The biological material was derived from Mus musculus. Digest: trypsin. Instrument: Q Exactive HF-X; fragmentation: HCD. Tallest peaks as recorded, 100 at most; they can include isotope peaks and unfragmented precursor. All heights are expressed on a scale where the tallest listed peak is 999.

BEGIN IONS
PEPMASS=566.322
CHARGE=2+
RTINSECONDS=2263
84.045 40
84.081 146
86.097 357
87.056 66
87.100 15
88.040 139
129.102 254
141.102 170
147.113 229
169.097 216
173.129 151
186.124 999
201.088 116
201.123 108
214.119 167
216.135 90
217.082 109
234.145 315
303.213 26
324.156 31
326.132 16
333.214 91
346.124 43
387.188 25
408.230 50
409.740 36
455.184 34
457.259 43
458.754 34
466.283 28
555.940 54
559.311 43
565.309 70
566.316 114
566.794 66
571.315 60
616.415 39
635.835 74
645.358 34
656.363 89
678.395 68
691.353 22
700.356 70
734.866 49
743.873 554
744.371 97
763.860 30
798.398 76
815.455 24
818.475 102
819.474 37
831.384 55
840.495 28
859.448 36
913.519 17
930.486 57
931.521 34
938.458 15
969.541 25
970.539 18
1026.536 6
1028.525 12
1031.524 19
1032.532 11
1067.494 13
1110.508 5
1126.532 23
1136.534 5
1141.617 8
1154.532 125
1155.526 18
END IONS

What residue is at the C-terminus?
It is lysine (K).

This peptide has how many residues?
10 amino acid residues.

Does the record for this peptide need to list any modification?
None to report.

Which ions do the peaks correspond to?
147.113 -> y1; 303.213 -> y2; 616.415 -> y5; 818.475 -> y7; 409.740 -> y7 2+; 466.283 -> y8 2+; 201.088 -> b2; 129.102 -> y1-H2O; 84.045 -> Imm-E-H2O; 84.081 -> Imm-K-NH3; 86.097 -> Imm-L/I; 88.040 -> Imm-D; 87.100 -> Imm-L/I isotope; 819.474 -> y7 isotope

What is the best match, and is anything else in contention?
EAISDSLLRK (0.95)
Likely also present: NVSEELDRTPPEVSK (3+), giving 214.119 -> b2; 234.145 -> y2; 333.214 -> y3; 559.311 -> y5; 656.363 -> y6; 1141.617 -> y10